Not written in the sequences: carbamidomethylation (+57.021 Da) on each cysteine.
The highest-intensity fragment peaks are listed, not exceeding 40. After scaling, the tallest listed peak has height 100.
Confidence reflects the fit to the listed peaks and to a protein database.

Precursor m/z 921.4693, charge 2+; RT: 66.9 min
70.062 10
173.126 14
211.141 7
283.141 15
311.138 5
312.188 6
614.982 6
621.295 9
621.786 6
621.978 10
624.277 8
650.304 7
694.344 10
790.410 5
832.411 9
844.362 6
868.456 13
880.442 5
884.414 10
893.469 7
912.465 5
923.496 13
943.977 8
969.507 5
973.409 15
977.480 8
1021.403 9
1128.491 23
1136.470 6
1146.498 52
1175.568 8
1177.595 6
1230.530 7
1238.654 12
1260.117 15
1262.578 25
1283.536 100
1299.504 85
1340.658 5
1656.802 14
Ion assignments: 650.304: y6, 977.480: y9 +DLV, 1177.595: y11 +TV, 1340.658: y12 +Y, 173.126: a2, 912.465: prec-H2O++
Potential peptides:
* SILTSYTVDLVDSETAK [fairly confident]
PTMs: none
Molecular formula: C80H132N18O31
Theoretical neutral mass: 1840.9306 Da
Error: -3.6 ppm
Bond coverage: 4 of 16
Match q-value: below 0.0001
Observed mass: 1840.924 Da
Order not shown by the fragments: S1-S5, T7-V8, D9-V11, D12-K17

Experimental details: The sample is from Cuniculiplasma divulgatum. The enzyme used for digestion was trypsin.